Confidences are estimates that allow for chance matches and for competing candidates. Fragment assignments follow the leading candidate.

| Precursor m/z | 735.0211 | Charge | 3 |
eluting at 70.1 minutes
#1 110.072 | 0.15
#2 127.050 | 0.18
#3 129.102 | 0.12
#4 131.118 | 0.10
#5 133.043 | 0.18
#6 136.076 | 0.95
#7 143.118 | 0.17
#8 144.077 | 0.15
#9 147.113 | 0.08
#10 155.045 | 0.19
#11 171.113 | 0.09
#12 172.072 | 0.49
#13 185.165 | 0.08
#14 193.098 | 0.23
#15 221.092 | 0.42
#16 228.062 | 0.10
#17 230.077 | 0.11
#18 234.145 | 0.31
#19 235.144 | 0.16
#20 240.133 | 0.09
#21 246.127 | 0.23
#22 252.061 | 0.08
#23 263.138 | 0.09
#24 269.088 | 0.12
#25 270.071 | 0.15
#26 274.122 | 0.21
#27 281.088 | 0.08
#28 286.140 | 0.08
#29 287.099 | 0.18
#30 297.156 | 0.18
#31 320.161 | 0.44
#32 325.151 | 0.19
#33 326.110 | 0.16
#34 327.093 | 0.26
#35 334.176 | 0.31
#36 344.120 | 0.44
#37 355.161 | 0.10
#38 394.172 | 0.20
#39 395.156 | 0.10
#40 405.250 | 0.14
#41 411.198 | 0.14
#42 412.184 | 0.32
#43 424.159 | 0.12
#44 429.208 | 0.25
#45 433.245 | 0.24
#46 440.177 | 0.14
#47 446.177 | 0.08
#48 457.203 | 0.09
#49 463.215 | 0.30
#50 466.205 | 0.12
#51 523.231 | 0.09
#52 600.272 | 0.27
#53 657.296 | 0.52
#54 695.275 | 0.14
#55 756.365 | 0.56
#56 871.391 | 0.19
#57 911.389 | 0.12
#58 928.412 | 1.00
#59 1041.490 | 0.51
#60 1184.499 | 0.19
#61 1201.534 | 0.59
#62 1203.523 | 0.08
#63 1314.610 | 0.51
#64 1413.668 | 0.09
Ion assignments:
110.072,Imm-H
129.102,y1-H2O
133.043,Imm-C(cam)
136.076,Imm-Y
143.118,GI-CO internal
144.077,a2
147.113,y1
155.045,b2-NH3
171.113,GI internal
172.072,b2
193.098,GY-CO internal
221.092,GY internal
230.077,ND internal
234.145,y2
235.144,YV-CO internal
246.127,LC(cam)-CO internal
263.138,YV internal
269.088,b3-H2O
270.071,b3-NH3
274.122,LC(cam) internal
286.140,DGI internal
287.099,b3
320.161,GYV internal
326.110,b4-H2O
327.093,b4-NH3
334.176,IGY internal
344.120,b4
424.159,GHND internal
429.208,a5
433.245,IGYV internal
440.177,b5-NH3
457.203,b5
463.215,y4
600.272,y5
657.296,y6
756.365,y7
871.391,y8
911.389,y9-NH3
928.412,y9
1041.490,y10
1184.499,y11-NH3
1201.534,y11
1314.610,y12
1413.668,y13
Rank 1: NGDGIIGYVLC(cam)IGDVGHNDSK, probability 0.99
Modified residues: carbamidomethylation on C11; Backbone bonds with an ion: 16 of 20; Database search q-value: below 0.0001

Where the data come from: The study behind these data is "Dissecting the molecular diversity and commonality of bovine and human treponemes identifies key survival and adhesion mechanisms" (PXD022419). Experimental condition: material: cell pellet. The digestion used trypsin. Note that the instrument was Q Exactive.